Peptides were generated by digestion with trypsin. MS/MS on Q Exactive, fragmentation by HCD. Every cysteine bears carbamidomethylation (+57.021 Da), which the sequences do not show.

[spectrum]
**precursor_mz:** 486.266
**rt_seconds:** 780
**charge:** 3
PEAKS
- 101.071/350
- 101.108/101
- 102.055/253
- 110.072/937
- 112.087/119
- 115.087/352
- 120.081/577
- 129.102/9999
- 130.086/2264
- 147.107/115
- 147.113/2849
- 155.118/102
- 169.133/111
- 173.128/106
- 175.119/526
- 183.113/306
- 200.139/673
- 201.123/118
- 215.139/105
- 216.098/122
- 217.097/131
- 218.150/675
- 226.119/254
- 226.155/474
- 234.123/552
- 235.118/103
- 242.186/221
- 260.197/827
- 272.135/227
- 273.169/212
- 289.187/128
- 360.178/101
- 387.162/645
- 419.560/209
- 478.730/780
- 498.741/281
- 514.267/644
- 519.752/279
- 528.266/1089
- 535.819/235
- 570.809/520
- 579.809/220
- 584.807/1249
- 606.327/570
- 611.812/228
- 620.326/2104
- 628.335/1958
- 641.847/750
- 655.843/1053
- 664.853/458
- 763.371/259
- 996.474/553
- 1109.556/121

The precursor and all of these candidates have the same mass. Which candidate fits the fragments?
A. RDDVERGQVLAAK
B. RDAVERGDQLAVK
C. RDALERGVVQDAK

A, i.e. RDDVERGQVLAAK. The number of matched b and y ions is 11 for A, 3 for B and 5 for C.

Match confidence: 99%
Explained peaks:
- y1, 147.113
- y2, 218.150
- y3, 289.187
- y10 2+, 535.819
- b2, 272.135
- b3, 387.162
- b8 2+, 478.730
- b9 2+, 528.266
- b10 2+, 584.807
- b11 2+, 620.326
- b12 2+, 655.843
- y1-H2O, 129.102
- y1-NH3, 130.086
- y2-H2O, 200.139
- y2-NH3, 201.123
- y12-H2O 2+, 641.847
- b9-NH3 2+, 519.752
- b11-NH3 2+, 611.812
- Imm-Q, 101.071
- Imm-K, 101.108
- Imm-E, 102.055
- Imm-R-NH3, 112.087